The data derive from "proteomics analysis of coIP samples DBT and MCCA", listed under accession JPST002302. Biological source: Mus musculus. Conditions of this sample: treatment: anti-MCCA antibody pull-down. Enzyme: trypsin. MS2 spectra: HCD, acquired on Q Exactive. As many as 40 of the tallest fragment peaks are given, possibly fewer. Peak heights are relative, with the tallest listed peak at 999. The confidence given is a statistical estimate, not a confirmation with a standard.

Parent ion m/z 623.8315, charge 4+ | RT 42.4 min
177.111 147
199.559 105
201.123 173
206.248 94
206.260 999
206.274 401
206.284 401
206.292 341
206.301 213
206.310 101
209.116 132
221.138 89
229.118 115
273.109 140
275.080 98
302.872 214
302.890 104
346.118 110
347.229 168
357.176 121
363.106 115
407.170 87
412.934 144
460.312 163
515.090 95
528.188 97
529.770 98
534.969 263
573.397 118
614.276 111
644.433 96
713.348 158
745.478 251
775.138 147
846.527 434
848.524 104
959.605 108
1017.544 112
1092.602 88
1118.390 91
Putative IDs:
- LDQAGEVLYQAC[Carbamidomethyl]NAITTAILTVK	very high, 99%
PTMs: carbamidomethylation on C12
Molecular formula: C109H182N28O36S
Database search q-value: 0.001
Taxon: Mus musculus
Observed mass: 2491.297 Da
Residues whose order the peaks leave open: L1-D2, A4-E6, L8-A14, T21-K23
Peak annotations: 201.123 [a2]; 229.118 [b2]; 346.118 [int(AC[Carbamidomethyl]N)]; 347.229 [y3]; 357.176 [b3]; 460.312 [y4]; 573.397 [y5]; 614.276 [b6]; 644.433 [y6]; 713.348 [b7]; 745.478 [y7]; 846.527 [y8]; 959.605 [y9]